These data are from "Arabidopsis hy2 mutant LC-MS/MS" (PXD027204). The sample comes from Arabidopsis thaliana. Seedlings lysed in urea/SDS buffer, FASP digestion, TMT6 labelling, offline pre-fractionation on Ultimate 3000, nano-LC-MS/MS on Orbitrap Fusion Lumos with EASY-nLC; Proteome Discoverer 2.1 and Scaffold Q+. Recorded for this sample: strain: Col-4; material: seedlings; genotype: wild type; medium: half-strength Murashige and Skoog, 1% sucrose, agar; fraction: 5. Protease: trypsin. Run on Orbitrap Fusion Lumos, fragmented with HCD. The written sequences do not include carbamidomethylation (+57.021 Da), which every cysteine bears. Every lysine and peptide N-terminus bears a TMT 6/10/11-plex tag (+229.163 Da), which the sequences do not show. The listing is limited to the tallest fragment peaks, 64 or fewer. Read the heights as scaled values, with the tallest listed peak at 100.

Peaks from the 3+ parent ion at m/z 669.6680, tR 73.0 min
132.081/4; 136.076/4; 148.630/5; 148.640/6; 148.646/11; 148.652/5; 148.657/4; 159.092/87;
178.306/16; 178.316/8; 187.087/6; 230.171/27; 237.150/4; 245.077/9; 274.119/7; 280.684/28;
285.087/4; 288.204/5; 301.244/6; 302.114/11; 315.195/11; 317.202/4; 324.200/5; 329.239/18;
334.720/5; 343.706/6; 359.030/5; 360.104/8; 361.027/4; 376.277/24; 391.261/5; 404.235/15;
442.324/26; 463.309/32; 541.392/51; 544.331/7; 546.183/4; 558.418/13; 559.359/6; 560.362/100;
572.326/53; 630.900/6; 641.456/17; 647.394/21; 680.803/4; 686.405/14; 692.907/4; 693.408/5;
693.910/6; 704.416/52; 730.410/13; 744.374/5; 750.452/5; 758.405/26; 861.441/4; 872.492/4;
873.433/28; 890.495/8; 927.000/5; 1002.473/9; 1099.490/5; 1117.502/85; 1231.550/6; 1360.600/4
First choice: SSPAWDEDWGSPSK
Chance of being right: 0.99
Modifications: only the fixed ones
Chemical formula: C84[13C]8H133N19[15N]2O29
Calculated monoisotopic mass: 2005.9787 Da
Explained intensity: 71%
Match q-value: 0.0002
Measured neutral mass: 2005.982 Da
Residues the ladder does not order: P3-A4
Annotated peaks: {"376.28": "y1", "463.31": "y2", "560.36": "y3", "280.68": "y3++", "647.39": "y4", "324.20": "y4++", "704.42": "y5", "890.50": "y6", "317.20": "b1", "404.24": "b2", "572.33": "b4", "758.41": "b5", "873.43": "b6", "1002.47": "b7", "1117.50": "b8", "1360.60": "b10", "315.20": "y4-H2O++", "686.41": "y5-H2O", "343.71": "y5-H2O++", "872.49": "y6-H2O", "1099.49": "b8-H2O", "544.33": "a4", "730.41": "a5", "245.08": "int DE", "274.12": "int WD-CO", "302.11": "int WD", "360.10": "int DED", "546.18": "int WDED", "159.09": "imm(W)", "230.17": "cleaved tag"}